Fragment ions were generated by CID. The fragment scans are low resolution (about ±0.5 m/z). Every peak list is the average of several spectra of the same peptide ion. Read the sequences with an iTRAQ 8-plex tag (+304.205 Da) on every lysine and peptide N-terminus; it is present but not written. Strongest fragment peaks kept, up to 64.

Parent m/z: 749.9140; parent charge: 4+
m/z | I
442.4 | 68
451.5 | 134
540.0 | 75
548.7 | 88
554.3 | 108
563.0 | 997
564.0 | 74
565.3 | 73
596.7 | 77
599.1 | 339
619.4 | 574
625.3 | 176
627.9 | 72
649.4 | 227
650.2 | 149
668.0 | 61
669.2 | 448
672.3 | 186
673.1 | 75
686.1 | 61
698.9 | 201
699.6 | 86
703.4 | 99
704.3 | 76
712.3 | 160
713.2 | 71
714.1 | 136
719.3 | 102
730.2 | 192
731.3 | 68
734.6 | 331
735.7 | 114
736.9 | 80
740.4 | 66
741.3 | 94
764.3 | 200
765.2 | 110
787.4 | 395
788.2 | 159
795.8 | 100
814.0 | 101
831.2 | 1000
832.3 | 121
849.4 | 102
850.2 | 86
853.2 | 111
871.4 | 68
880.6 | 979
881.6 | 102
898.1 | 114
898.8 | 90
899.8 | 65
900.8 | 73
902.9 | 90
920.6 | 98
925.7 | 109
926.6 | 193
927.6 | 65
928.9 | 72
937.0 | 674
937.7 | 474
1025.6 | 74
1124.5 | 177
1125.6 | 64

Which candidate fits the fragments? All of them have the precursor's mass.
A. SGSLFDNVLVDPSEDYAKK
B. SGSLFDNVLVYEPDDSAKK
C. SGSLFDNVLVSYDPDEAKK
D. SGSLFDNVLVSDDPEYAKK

SGSLFDNVLVSDDPEYAKK, choice D. Matched b and y ions per candidate: 12 for A, 12 for B, 13 for C and 15 for D.

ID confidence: confident, 99%
Annotated peaks:
m/z 831.2: y9++
m/z 563.0: b8++
m/z 880.6: y10++
m/z 937.0: y11++
m/z 619.4: b9++
m/z 669.2: b10++
m/z 787.4: y8++
m/z 734.6: y14+++
m/z 649.4: b4
m/z 672.3: y6++
m/z 1124.5: b8
m/z 625.3: y11+++
m/z 712.3: b11++
m/z 451.5: y1
m/z 703.4: b11-H2O++
m/z 1025.6: b7
m/z 442.4: y2++
m/z 1125.6: b8 iso1